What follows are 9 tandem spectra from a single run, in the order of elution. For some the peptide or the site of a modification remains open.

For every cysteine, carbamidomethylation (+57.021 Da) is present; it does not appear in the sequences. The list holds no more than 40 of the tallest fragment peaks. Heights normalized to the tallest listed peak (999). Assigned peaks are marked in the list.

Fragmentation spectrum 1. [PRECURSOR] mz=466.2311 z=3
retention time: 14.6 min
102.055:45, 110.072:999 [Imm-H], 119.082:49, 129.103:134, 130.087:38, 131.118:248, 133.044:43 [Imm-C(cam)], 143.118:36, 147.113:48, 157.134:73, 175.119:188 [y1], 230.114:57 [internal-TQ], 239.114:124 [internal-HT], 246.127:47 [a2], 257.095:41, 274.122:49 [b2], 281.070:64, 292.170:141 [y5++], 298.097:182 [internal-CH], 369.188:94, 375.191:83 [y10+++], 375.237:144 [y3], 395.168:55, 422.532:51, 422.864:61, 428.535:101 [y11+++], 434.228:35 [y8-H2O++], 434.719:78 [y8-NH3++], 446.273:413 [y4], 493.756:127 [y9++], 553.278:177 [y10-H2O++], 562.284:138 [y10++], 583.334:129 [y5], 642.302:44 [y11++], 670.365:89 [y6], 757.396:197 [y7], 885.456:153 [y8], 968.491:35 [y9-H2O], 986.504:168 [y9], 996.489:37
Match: LCHTQSSHASLR
Conf.: near certain, 99%
Theoretical neutral mass: 1395.6677 Da | Mass error: +2.7 ppm | Precursor neutral mass: 1395.671 Da

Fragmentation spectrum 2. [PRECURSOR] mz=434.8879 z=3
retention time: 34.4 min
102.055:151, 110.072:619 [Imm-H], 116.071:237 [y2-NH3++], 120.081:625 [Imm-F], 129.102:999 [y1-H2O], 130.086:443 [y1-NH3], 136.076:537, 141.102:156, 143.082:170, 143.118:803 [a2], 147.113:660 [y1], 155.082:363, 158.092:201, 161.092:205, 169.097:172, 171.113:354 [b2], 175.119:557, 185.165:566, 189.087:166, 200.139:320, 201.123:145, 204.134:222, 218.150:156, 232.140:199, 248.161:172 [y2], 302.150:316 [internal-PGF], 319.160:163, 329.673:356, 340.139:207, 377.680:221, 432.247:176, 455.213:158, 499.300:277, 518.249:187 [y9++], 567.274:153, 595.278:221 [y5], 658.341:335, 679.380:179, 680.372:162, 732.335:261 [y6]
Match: VAPGFVHTDMTK
Conf.: near certain, 99%
Theoretical neutral mass: 1301.6438 Da | Mass error: -1.5 ppm | Precursor neutral mass: 1301.642 Da

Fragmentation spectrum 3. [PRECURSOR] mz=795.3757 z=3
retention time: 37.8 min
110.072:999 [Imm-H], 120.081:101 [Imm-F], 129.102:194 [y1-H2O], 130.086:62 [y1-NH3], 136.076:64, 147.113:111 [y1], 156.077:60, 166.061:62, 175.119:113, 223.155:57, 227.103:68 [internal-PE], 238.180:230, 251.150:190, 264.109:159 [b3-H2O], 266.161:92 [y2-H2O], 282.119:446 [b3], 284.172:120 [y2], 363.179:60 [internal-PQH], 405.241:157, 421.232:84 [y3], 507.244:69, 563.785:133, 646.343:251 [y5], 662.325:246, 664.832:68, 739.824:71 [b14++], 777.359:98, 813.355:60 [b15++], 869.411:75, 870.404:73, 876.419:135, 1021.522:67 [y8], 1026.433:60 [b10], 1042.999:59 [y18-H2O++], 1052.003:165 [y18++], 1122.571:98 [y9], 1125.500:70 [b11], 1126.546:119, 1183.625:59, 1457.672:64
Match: SGHPEFEAGNVHTDFIPQHHK
Conf.: near certain, 99%
Theoretical neutral mass: 2383.1094 Da | Mass error: -1.7 ppm | Precursor neutral mass: 2383.105 Da

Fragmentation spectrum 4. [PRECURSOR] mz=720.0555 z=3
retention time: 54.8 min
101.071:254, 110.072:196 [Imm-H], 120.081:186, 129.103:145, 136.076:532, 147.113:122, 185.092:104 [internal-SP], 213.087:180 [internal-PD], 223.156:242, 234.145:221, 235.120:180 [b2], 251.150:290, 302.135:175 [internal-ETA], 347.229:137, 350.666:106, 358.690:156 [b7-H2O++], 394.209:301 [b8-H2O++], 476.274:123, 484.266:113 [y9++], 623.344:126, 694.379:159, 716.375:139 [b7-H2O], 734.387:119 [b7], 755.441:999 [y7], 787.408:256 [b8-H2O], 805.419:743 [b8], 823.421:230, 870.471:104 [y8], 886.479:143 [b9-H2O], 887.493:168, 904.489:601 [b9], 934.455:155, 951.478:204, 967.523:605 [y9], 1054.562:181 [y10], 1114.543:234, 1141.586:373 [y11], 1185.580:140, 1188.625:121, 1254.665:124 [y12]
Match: HPAVVETAVISSPDPVRGEVV
Conf.: very likely, 90%
Theoretical neutral mass: 2157.1430 Da | Mass error: +0.8 ppm | Precursor neutral mass: 2157.145 Da

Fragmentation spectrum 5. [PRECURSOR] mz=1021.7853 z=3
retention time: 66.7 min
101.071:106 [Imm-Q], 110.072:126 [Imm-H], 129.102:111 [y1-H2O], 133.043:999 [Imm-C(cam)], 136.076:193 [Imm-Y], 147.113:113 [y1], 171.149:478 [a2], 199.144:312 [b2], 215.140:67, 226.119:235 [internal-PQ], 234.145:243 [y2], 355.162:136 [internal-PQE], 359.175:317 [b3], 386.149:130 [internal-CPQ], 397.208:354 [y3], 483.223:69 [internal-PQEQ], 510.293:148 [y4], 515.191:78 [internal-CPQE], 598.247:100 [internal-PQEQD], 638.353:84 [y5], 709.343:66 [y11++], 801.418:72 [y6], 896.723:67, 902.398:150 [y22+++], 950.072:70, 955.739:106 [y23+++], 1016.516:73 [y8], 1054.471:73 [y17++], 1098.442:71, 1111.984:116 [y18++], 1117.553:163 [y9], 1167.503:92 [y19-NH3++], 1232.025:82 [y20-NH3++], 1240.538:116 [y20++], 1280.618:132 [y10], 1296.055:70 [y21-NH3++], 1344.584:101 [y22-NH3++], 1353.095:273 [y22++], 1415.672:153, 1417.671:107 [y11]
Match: VVCPQEQDMTDDLDHYTNTYQIYSK
Conf.: near certain, 99%
Theoretical neutral mass: 3062.3274 Da | Mass error: +2.2 ppm | Precursor neutral mass: 3062.334 Da

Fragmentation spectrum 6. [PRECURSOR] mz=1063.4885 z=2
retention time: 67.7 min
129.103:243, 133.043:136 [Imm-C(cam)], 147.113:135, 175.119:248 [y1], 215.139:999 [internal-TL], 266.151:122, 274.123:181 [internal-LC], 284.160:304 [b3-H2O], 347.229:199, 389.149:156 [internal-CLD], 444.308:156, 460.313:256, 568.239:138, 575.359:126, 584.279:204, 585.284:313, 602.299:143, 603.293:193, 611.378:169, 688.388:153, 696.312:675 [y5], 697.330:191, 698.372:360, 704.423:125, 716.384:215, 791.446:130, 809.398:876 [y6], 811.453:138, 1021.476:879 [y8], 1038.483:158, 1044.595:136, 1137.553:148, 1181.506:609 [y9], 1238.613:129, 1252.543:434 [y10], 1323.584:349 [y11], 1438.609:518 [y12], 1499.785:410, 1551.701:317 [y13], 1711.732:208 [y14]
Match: LSTLCLDAACPDLPTYCR
Conf.: near certain, 99%
Theoretical neutral mass: 2124.9642 Da | Mass error: -0.8 ppm | Precursor neutral mass: 2124.962 Da

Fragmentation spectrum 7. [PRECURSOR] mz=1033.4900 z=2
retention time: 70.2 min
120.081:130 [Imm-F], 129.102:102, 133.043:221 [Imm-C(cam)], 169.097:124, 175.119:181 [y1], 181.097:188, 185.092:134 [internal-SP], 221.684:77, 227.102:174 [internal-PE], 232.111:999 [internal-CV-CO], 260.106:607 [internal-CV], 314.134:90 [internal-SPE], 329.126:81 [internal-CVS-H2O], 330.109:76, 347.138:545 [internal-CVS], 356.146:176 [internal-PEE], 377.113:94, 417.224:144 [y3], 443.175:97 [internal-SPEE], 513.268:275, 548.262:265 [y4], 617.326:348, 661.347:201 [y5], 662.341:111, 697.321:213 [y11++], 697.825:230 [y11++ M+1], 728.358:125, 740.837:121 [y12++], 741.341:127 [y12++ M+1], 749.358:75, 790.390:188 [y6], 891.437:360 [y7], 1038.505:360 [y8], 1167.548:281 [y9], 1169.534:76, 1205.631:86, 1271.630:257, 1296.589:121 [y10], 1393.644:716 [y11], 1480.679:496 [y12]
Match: (+42.01)-RKCVSPEEFTEIMNQR
Conf.: near certain, 99%
Theoretical neutral mass: 2064.9721 Da | Mass error: -3.2 ppm | Precursor neutral mass: 2064.965 Da

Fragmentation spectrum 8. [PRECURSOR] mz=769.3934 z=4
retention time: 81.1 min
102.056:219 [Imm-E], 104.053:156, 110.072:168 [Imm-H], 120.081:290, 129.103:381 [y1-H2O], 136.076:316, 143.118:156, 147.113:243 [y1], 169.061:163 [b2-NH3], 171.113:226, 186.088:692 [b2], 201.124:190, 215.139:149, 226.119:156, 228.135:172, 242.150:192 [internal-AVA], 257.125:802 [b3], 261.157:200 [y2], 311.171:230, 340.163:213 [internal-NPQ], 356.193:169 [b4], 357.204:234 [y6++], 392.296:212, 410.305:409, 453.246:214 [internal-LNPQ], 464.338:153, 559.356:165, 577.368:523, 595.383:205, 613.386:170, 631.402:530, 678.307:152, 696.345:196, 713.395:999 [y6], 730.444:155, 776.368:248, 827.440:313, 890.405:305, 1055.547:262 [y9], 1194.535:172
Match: ANAVAALSEISESHPNSNLLDLNPQNINK isolated at M+1
Conf.: toss-up, 60%
Alternatives: ANAVAALSEISESHPNSN(+0.98)LLDLNPQNINK, long shot, 15%; ANAVAALSEISESHPN(+0.98)SNLLDLNPQNINK, long shot, 10%
Precursor neutral mass: 3073.544 Da (M+1 peak)

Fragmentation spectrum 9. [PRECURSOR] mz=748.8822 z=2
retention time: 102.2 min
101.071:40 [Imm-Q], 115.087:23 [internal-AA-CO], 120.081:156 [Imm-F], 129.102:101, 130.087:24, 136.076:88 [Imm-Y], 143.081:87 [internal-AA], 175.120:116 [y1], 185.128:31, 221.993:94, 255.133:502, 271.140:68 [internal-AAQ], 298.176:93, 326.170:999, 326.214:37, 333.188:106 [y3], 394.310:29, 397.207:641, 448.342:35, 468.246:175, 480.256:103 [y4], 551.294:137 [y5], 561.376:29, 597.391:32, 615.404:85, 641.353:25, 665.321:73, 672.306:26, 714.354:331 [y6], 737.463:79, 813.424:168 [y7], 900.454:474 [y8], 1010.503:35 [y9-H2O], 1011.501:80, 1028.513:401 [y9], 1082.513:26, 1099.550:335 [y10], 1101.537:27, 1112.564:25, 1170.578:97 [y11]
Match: (+42.01)-AAAAAAQSVYAFSAR
Conf.: near certain, 99%
Theoretical neutral mass: 1495.7419 Da | Mass error: +5.3 ppm | Precursor neutral mass: 1495.750 Da

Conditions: The sample was taken from Homo sapiens. The sample: material: liver tissue; method: LC-MS/MS, Q Exactive HF. Fragmented using HCD.